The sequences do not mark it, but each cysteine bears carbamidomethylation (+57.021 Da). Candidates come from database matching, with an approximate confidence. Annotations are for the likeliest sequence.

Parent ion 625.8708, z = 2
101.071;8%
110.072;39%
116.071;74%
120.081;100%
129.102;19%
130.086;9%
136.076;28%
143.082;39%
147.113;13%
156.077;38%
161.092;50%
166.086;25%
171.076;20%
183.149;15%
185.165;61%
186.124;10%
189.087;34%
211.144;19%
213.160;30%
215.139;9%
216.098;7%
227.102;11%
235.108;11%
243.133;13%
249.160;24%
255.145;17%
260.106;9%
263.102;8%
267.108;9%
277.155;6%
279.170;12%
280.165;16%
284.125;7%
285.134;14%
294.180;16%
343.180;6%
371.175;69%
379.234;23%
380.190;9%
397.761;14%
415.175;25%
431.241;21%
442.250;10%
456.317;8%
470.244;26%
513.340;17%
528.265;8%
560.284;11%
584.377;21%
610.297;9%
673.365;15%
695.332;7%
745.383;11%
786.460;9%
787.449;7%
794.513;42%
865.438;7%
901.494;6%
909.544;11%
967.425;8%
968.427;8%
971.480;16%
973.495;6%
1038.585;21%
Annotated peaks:
147.11: y1
456.32: y4
513.34: y5
584.38: y6
794.51: y8
397.76: y8^2
909.54: y9
1038.59: y10
213.16: b2
129.10: y1-H2O
130.09: y1-NH3
185.17: a2
Putative IDs:
  VLEDPIAGPLVK (prob. 0.99)
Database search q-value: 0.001
Measured neutral mass: 1249.727 Da
Peptide ends: one end was not made by the enzyme
Order not fixed by the main ion series: V1-L2, P5-I6, P9-V11

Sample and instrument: In terms of species, the sample is from Saccharomyces cerevisiae. Yeast grown in YPD to OD600 1.0; bead-beater lysis; anti-FLAG or IgG bead pull-down of tagged bait; on-bead reduction, alkylation, trypsin digestion; C18 desalting; nanoLC (PepMap C18, 70 min gradient) on Q Exactive HF, DDA; Proteome Discoverer search with phosphosites. Conditions of this sample: material: affinity-purified protein complexes from cell lysate; medium: YPD rich medium; time: grown to OD600 1.0; extract: anti-FLAG or IgG bead affinity purification, on-bead trypsin digest. Enzymatic digestion was performed using trypsin. Fragment spectra were generated by HCD and measured on Q Exactive HF.